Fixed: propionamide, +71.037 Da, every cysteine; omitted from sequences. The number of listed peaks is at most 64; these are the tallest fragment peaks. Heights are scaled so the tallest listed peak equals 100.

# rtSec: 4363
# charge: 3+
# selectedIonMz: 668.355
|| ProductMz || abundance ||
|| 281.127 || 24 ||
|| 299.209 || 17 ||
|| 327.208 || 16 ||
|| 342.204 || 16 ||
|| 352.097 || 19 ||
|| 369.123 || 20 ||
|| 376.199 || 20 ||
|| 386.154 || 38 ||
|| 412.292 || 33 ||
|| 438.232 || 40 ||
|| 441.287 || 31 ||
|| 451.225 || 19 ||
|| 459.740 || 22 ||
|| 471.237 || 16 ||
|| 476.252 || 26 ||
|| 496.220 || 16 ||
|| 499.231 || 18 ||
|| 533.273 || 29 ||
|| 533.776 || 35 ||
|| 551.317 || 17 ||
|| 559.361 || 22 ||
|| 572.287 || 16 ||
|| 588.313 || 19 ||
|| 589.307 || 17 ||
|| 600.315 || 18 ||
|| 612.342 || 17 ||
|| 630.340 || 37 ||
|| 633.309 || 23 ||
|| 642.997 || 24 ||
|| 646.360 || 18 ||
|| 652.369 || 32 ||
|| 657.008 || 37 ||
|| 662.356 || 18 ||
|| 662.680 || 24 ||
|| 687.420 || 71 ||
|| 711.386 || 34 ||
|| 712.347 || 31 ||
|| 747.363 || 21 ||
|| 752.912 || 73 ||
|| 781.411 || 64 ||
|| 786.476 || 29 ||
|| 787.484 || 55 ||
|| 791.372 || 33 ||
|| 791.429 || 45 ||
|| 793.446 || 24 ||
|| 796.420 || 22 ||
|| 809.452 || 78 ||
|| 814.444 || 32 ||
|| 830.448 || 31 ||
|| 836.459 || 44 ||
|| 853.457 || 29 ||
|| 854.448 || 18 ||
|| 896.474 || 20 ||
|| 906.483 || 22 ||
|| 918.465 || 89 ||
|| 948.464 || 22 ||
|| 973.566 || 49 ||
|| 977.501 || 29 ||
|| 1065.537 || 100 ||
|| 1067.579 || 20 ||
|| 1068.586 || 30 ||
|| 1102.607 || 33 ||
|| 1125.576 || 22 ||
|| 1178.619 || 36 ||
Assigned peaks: 1065.537 y(8), 918.465 y(7), 809.452 y(14)++, 752.912 y(13)++, 781.411 y(6), 438.232 y(3), 386.154 b(3), 630.340 y(16)+++, 1178.619 y(9), 533.776 y(8)++ iso1, 652.369 y(5), 712.347 b(7), 533.273 y(8)++, 662.680 prec-NH3+++, 459.740 y(7)++, 896.474 y(15)++, 369.123 b(3)-NH3, 1067.579 b(10)-H2O, 451.225 y(7)-NH3++, 662.356 prec-H2O+++, 499.231 b(4), 646.360 y(10)++, 551.317 y(4), 471.237 a(4)
Match: NPCIGGVILFHETLYQK
Est. probability: 99%
Not ruled out: none
Mods: only the fixed ones
Calculated monoisotopic mass: 2002.0346 Da
Share of listed intensity explained: 45%
Backbone bonds with an ion: 12 of 16
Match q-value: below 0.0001
Protein's organism: Homo sapiens
Observed mass: 2002.043 Da

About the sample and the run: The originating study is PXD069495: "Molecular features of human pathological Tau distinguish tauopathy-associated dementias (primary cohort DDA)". The material is from Homo sapiens. Sample conditions: material: cerebral cortex; clinical group: chronic traumatic encephalopathy; extract: sarkosyl-insoluble fraction. Proteolysis: trypsin. The instrument was timsTOF Pro.